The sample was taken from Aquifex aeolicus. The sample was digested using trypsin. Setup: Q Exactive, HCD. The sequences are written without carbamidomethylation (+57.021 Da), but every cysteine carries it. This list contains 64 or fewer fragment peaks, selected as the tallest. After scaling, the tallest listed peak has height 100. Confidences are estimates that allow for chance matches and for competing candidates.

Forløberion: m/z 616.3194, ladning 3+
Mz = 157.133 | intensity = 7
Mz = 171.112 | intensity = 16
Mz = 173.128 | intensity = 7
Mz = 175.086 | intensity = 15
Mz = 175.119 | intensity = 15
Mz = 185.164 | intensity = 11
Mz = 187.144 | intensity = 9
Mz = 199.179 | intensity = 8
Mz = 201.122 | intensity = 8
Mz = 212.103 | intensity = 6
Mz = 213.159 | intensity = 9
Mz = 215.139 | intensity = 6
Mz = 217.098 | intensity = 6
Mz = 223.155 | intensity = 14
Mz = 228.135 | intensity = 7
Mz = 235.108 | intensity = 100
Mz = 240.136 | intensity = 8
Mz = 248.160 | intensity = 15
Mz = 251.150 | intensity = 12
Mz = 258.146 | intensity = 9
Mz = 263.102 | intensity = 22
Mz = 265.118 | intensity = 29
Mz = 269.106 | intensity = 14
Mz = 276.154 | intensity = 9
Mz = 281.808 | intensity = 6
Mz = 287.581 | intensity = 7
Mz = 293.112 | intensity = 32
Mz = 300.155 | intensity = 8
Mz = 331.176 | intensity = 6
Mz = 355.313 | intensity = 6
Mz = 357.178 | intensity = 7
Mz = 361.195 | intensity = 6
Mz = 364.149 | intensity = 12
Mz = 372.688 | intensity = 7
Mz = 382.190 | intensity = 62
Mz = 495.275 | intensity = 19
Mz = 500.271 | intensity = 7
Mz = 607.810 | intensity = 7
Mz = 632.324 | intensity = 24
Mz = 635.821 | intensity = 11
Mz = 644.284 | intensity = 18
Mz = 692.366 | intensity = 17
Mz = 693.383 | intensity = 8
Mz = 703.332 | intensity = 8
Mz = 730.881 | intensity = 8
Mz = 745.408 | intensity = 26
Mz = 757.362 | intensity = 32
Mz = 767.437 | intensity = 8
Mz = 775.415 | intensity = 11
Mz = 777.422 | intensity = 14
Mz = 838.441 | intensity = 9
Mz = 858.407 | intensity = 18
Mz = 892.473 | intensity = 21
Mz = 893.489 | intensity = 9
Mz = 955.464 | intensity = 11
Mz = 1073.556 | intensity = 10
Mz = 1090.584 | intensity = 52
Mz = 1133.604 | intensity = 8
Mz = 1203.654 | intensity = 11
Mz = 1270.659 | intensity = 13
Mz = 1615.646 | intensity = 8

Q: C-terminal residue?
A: K, that is, lysine.

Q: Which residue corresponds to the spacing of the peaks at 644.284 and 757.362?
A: The separation is 113.078, consistent with leucine or isoleucine (L/I) at residue mass 113.084.

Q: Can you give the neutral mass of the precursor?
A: The calculation (m/z − 1.00728) × 3 returns 1845.936 Da.

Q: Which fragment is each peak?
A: {"276.154": "y2 +EK", "632.324": "y5 +NEL", "745.408": "y6 +L", "892.473": "y7 +F", "1090.584": "y9 +PT", "1203.654": "y10 +I", "263.102": "b2 +DF", "644.284": "b5 +LMH", "757.362": "b6 +I", "955.464": "b8 +PT", "258.146": "y2-H2O", "500.271": "y4-H2O", "1073.556": "y9-NH3", "235.108": "a2", "357.178": "internal LNE", "382.190": "internal LMH", "495.275": "internal LMHI"}

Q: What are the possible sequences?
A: DFLMHIPTFLNELEK
Confidence: firm, 99%